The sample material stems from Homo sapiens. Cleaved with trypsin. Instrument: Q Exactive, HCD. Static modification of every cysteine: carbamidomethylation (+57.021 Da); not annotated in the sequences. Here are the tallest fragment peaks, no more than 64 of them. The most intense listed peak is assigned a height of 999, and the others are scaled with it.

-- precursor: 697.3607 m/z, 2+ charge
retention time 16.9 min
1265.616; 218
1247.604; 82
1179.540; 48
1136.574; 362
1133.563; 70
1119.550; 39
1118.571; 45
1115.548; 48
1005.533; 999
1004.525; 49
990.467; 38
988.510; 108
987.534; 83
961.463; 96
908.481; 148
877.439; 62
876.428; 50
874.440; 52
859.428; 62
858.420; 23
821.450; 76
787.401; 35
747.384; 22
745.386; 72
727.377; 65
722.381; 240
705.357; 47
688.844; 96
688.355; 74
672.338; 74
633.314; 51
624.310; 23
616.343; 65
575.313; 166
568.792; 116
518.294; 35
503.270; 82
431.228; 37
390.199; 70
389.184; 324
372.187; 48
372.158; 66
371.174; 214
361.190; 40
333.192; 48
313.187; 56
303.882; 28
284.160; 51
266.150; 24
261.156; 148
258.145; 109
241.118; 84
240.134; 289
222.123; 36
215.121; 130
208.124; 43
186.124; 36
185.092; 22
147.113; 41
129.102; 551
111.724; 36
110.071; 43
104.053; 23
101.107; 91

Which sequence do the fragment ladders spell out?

Precursor neutral mass is 1392.707 Da (m/z 697.3607, charge state 2+).

From the C-terminus, the y series, with water plus one proton (19.018) as its origin:
y1 147.113: +128.095 = K
y2 261.156: +114.043 = N
y3 390.199: +129.043 = E
y4 518.294: +128.095 = K
y5 575.313: +57.019 = G
y6 722.381: +147.068 = F
y7 821.450: +99.069 = V
y8 908.481: +87.031 = S
y9 1005.533: +97.052 = P
y10 1136.574: +131.041 = M
y11 1265.616: +129.042 = E
Step from the last y ion to MH+: 128.10 = K

From a start of one proton (1.007), the b ions read from the N-terminal end:
b2 258.145: +257.138 = perhaps E + K, or R + T (order unknown)
b3 389.184: +131.039 = M
b? 672.338: +283.154 = unidentified residues
b? 876.428: +204.090 = perhaps F + G (order unknown)
b? 1004.525: +128.097 = K
b? 1133.563: +129.038 = E
b? 1247.604: +114.041 = N
Mass difference, last b ion to MH+ minus H2O: 128.10 = K

Matched to KEMPSVFGKENK, 1392.707 Da calc.

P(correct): 0.99
Annotation:
  101.107 a1
  104.053 imm. M
  129.102 y1-H2O
  147.113 y1
  185.092 int(PS)
  186.124 int(GK)
  240.134 b2-H2O
  241.118 b2-NH3
  258.145 b2
  261.156 y2
  266.150 int(PSV-H2O)
  284.160 int(PSV)
  333.192 int(FGK)
  361.190 a3
  371.174 b3-H2O
  372.158 b3-NH3
  372.187 y3-H2O
  389.184 b3
  390.199 y3
  431.228 int(PSVF)
  503.270 y9++
  518.294 y4
  568.792 y10++
  575.313 y5
  616.343 int(PSVFGK)
  624.310 b11++
  633.314 y11++
  672.338 b6
  688.355 prec-H2O++
  688.844 prec-NH3++
  705.357 y6-NH3
  722.381 y6
  821.450 y7
  858.420 b8-H2O
  876.428 b8
  908.481 y8
  988.510 y9-NH3
  1004.525 b9
  1005.533 y9
  1115.548 b10-H2O
  1118.571 y10-H2O
  1119.550 y10-NH3
  1133.563 b10
  1136.574 y10
  1247.604 b11
  1265.616 y11